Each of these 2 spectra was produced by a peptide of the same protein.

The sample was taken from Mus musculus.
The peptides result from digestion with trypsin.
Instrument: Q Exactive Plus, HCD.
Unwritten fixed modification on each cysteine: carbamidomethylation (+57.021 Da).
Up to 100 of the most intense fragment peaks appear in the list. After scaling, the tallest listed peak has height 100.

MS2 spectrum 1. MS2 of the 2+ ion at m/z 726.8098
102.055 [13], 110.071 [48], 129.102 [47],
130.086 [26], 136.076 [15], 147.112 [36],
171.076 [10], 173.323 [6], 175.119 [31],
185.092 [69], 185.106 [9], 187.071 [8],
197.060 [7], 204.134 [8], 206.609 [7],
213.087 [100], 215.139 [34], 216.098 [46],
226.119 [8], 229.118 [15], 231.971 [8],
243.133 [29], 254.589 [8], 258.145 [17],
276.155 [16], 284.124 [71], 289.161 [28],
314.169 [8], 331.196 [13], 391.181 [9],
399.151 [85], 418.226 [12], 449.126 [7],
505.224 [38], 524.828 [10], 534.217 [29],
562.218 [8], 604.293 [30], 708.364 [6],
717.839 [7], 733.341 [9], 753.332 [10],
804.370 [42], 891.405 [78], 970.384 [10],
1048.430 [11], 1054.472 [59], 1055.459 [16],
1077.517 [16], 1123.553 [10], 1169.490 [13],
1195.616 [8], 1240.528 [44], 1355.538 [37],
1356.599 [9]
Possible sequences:
1. PDADYSAEVNDEK: confident
Explained peaks: b_2 (213.087), b_4 (399.151), y_8 (891.405), b_3 (284.124), a_2 (185.092), y_9 (1054.472), y_1-H2O (129.102), y_11 (1240.528), y_7 (804.370), y_4 (505.224), y_1 (147.112), y_5 (604.293), a_5 (534.217), y_1-NH3 (130.086), y_2-H2O (258.145), y_2 (276.155), immonium Y (136.076), internal-EV (229.118), y_10 (1169.490), immonium E (102.055), y_6 (733.341), y_3 (391.181), b_5 (562.218), internal-DA (187.071)

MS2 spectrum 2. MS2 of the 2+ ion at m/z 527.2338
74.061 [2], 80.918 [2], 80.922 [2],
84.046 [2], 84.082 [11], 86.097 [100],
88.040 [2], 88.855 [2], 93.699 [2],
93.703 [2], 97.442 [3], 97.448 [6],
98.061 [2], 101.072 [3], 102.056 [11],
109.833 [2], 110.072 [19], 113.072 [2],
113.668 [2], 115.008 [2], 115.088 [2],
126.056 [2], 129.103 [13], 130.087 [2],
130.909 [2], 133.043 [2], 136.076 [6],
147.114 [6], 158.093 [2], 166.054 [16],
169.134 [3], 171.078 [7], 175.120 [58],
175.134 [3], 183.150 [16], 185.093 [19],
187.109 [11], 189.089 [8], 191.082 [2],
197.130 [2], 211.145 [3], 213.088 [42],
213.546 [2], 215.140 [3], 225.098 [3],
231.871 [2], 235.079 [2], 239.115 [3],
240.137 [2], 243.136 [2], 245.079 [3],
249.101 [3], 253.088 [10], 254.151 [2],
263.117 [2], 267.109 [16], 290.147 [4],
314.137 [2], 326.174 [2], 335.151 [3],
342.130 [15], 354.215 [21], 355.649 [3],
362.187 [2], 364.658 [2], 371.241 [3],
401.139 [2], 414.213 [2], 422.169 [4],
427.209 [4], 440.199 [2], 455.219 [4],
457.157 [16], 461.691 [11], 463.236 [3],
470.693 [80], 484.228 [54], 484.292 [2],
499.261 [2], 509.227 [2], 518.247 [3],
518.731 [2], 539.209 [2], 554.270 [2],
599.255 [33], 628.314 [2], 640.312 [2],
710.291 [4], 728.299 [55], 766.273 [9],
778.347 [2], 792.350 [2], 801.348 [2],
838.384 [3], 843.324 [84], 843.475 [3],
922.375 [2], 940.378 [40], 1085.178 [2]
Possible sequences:
1. IPDEN[Deamidated]GHDR: confident
Explained peaks: immonium L/I (86.097), y_7 (843.324), y_8^2 (470.693), y_1 (175.120), y_6 (728.299), y_4 (484.228), internal-PD (213.088), y_8 (940.378), y_5 (599.255), immonium H (110.072), internal-PD-CO (185.093), a_2 (183.150), internal-PDEN[Deamidated] (457.157), internal-PDE (342.130), immonium E (102.056), y_8-H2O^2 (461.691), b_4 (455.219), y_2 (290.147), y_6-H2O (710.291), y_3 (427.209), y_7^2 (422.169), b_2 (211.145), y_6-H2O^2 (355.649), internal-DE (245.079), y_8-H2O (922.375), immonium E-H2O (84.046), y_1-NH3 (158.093), b_3 (326.174), immonium D (88.040)

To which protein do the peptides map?
Ankyrin-2 (Ank2, Q8C8R3).